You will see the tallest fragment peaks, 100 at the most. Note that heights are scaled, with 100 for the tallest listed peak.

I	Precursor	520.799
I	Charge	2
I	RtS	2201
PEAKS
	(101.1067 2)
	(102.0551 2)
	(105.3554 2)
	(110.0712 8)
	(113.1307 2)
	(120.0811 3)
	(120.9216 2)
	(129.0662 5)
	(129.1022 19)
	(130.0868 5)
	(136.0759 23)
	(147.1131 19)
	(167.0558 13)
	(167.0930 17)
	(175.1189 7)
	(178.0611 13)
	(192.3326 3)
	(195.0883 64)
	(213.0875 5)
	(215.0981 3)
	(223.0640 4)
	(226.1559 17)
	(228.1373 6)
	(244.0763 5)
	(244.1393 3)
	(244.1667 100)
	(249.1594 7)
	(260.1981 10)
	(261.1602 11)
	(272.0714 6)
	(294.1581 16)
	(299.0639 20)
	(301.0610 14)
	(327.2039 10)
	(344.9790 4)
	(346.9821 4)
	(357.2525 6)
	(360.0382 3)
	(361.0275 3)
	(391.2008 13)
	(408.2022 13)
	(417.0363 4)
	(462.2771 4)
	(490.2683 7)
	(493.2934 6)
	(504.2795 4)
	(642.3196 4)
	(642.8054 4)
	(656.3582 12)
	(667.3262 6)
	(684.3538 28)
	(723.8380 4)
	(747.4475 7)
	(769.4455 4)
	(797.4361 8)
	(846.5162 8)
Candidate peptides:
1) GHVNLYIPK: 0.99
PTMs: none
Calculated mass: 1039.5815 Da
Cleavages seen: 6 of 8
Protein match: Corticosteroid-binding globulin (LOC113909702, A0A6J2B4Q0)
Taxon: Zalophus californianus
Measured neutral mass: 1039.583 Da
Residues whose order the peaks leave open: G1-H2, L5-Y6
Assigned peaks: 147.1131 -> y1 | 244.1667 -> y2 | 357.2525 -> y3 | 747.4475 -> y6 | 846.5162 -> y7 | 195.0883 -> b2 | 294.1581 -> b3 | 408.2022 -> b4 | 684.3538 -> b6 | 797.4361 -> b7 | 129.1022 -> y1-H2O | 130.0868 -> y1-NH3 | 226.1559 -> y2-H2O | 667.3262 -> b6-NH3 | 167.0930 -> a2 | 656.3582 -> a6 | 769.4455 -> a7 | 228.1373 -> int NL | 327.2039 -> int VNL | 391.2008 -> int NLY | 490.2683 -> int VNLY | 101.1067 -> immonium K | 110.0712 -> immonium H | 136.0759 -> immonium Y

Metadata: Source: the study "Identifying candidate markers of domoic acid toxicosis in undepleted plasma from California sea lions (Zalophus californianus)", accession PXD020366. Organism(s): Zalophus californianus. Re-analysis of undepleted plasma from California sea lions with or without chronic domoic acid toxicosis, to find candidate protein markers of the disease. 31 plasma samples (14 with toxicosis, 17 without) were analysed in randomized order by label-free shotgun proteomics, with a pooled sample as technical replicate. Experimental condition: material: plasma, undepleted. Protease: trypsin. The instrument used was Orbitrap Fusion Lumos.